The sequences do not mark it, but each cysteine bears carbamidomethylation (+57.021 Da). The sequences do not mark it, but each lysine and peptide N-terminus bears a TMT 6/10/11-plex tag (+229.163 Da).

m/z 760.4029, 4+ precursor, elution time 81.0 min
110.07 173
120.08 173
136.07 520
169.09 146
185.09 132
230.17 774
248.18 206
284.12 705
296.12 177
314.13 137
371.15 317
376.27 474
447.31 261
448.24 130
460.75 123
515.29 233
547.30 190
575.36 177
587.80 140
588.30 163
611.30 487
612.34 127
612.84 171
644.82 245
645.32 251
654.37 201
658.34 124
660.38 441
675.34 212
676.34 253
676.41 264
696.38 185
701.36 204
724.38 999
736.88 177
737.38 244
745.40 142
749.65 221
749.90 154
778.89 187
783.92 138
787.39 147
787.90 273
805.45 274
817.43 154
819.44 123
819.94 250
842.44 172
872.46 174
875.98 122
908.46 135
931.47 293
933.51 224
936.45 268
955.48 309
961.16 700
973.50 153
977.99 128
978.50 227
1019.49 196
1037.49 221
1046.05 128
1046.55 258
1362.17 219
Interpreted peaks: {"y1 +K": 376.27, "y2 +A": 447.31, "y3 +Q": 575.36, "y4 +T": 676.41, "y5 +E": 805.45, "y8++ +RYV": 612.34, "y11++ +TLE": 783.92, "y12++ +A": 819.44, "y13++ +L": 875.98, "y16++ +PEN": 1046.05, "b3 +GID": 515.29, "b8++": 587.80, "b9++ +N": 644.82, "b10++ +L": 701.36, "b11++ +A": 736.88, "b12++ +T": 787.39, "b14++ +LE": 908.46, "b4-NH3": 654.37, "b5-NH3": 817.43, "b6-NH3": 931.47, "b12-NH3++": 778.89, "b15-NH3++": 977.99, "imm(Y)": 136.07, "intact tag": 230.17, "b8++ 13C": 588.30, "y8++ 13C": 612.84, "b9++ 13C": 645.32, "b11++ 13C": 737.38, "b12++ 13C": 787.90, "b15-NH3++ 13C": 978.50, "y16++ 13C": 1046.55}
Plausible peptides:
1) GIDRYNPENLATLERYVETQAK, 99%
PTMs: only the fixed ones | Formula: C128[13C]8H218N34[15N]2O42 | Monoisotopic mass: 3037.6238 Da | Mass error: -13.6 ppm | Matched intensity: 45% | Backbone bonds with an ion: 13 of 21 | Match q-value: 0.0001 | Protein match: Eukaryotic translation initiation factor 3 subunit K (Eif3k, Q9DBZ5) | Protein's organism: Mus musculus | Precursor neutral mass: 3037.582 Da | Order not shown by the fragments: G1-D3, R4-N6, P7-E8, L13-E14, R15-V17

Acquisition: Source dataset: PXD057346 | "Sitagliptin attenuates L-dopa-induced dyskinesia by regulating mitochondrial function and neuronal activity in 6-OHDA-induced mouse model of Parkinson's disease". The material is from Mus musculus. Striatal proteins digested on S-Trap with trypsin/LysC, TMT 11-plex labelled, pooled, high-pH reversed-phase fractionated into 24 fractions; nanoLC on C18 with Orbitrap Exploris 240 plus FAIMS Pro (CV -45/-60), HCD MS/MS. Sample conditions: run type: fraction series; material: striatum; mixed conditions: vehicle + L-dopa and sitagliptin + L-dopa; fraction: fraction 01. Digested with trypsin. Tandem mass spectra were obtained on Orbitrap Exploris 240 by means of HCD fragmentation.